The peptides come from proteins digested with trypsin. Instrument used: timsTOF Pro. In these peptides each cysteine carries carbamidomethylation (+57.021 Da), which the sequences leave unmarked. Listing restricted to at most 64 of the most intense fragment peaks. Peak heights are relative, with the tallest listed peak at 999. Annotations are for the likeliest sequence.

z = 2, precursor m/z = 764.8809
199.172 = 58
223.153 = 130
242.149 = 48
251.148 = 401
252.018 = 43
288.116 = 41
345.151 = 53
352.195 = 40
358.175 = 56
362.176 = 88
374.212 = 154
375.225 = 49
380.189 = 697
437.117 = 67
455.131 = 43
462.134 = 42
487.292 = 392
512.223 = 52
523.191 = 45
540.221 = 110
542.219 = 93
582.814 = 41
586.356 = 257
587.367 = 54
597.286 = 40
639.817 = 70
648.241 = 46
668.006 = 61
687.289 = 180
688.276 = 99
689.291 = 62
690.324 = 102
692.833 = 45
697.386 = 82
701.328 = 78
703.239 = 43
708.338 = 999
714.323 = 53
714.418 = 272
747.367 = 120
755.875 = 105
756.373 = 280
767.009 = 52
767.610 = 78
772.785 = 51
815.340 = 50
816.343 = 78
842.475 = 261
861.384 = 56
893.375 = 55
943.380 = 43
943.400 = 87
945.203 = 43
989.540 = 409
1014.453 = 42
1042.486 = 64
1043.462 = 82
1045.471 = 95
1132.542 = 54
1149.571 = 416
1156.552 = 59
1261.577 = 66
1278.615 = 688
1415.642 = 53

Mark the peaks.
374.212: y3 +QAR; 487.292: y4 +L; 586.356: y5 +V; 714.418: y6 +Q; 842.475: y7 +Q; 989.540: y8 +F; 1149.571: y9 +C; 1278.615: y10 +E; 639.817: y10^2; 708.338: y11^2 +H; 251.148: b2 +IH; 380.189: b3 +E; 540.221: b4 +C; 687.289: b5 +F; 815.340: b6 +Q; 943.400: b7 +Q; 697.386: y6-17; 1132.542: y9-17; 1261.577: y10-17; 362.176: b3-18; 223.153: a2; 352.195: a3; 512.223: a4; 755.875: parent-18^2; 756.373: parent-17^2; 242.149: LQ internal

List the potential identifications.
IHECFQQVLQAR [high]